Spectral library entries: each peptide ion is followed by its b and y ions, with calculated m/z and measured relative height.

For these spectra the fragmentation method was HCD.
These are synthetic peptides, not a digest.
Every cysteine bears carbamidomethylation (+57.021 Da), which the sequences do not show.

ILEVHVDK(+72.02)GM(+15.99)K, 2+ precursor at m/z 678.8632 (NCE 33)
147.113,"285" [y1];
227.175,"999" [b2];
294.148,"97" [y2];
351.170,"161" [y3];
356.218,"610" [b3];
451.724,"458" [y7++];
455.286,"85" [b4];
501.258,"248" [y8++];
551.286,"223" [y4];
565.779,"204" [y9++];
592.345,"207" [b5];
622.321,"252" [y10++];
666.313,"370" [y5];
691.414,"119" [b6];
765.381,"344" [y6];
806.441,"116" [b7];
902.440,"598" [y7];
1001.508,"240" [y8];
1006.557,"53" [b8];
1063.578,"161" [b9];
1130.551,"225" [y9]

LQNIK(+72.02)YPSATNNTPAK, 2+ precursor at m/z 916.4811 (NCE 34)
147.113,"97" [y1];
218.150,"88" [y2];
242.150,"874" [b2];
315.203,"337" [y3];
356.193,"893" [b3];
416.250,"75" [y4];
469.277,"166" [b4];
530.293,"88" [y5];
644.336,"97" [y6];
669.393,"105" [b5];
745.384,"69" [y7];
816.421,"136" [y8];
903.453,"80" [y9];
1000.506,"999" [y10];
1163.569,"355" [y11];
1363.685,"135" [y12]

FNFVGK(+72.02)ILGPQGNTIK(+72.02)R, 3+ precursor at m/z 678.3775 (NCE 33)
175.119,"331" [y1];
262.119,"683" [b2];
375.235,"205" [y2];
383.200,"41" [b6++];
409.187,"323" [b3];
488.319,"167" [y3];
493.275,"416" [y8++];
508.255,"97" [b4];
521.786,"190" [y9++];
565.277,"63" [b5];
578.328,"59" [y10++];
589.367,"241" [y4];
703.410,"215" [y5];
760.431,"999" [y6];
765.393,"195" [b6];
888.490,"338" [y7];
985.543,"537" [y8];
1042.564,"851" [y9];
1155.648,"300" [y10];
1268.732,"55" [y11]

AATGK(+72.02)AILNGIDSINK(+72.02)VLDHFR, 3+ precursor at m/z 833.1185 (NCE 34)
143.081,"211" [b2];
175.119,"296" [y1];
230.127,"15" [y3++];
244.129,"126" [b3];
301.151,"35" [b4];
322.187,"255" [y2];
343.198,"38" [b7++];
459.246,"877" [y3];
485.272,"15" [b10++];
493.775,"17" [y7++];
501.267,"225" [b5];
550.796,"61" [y8++];
572.304,"195" [b6];
574.273,"513" [y4];
607.338,"43" [y9++];
642.843,"18" [b13++];
650.854,"110" [y10++];
685.388,"107" [b7];
687.357,"719" [y5];
699.385,"15" [b14++];
708.367,"103" [y11++];
756.407,"22" [b15++];
764.910,"54" [y12++];
786.426,"587" [y6];
793.420,"201" [y13++];
850.442,"320" [y14++];
906.984,"332" [y15++];
963.526,"143" [y16++];
969.536,"59" [b10];
986.542,"377" [y7];
999.044,"182" [y17++];
1099.102,"29" [y18++];
1100.585,"999" [y8];
1127.613,"71" [y19++];
1213.656,"264" [y21++];
1213.669,"264" [y9];
1284.679,"60" [b13];
1300.701,"502" [y10];
1415.728,"798" [y11];
1528.812,"90" [y12];
1585.833,"241" [y13];
1699.876,"179" [y14];
1812.960,"74" [y15]

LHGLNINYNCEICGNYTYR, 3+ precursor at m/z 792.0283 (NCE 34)
175.119,"415" [y1];
251.150,"226" [b2];
308.172,"127" [b3];
338.182,"124" [y2];
421.256,"75" [b4];
439.230,"128" [y3];
535.299,"196" [b5];
602.293,"184" [y4];
648.383,"255" [b6];
716.336,"90" [y5];
762.426,"349" [b7];
773.358,"480" [y6];
925.489,"110" [b8];
933.388,"999" [y7];
1039.532,"105" [b9];
1046.472,"397" [y8];
1175.515,"189" [y9];
1328.605,"155" [b11];
1335.546,"106" [y10]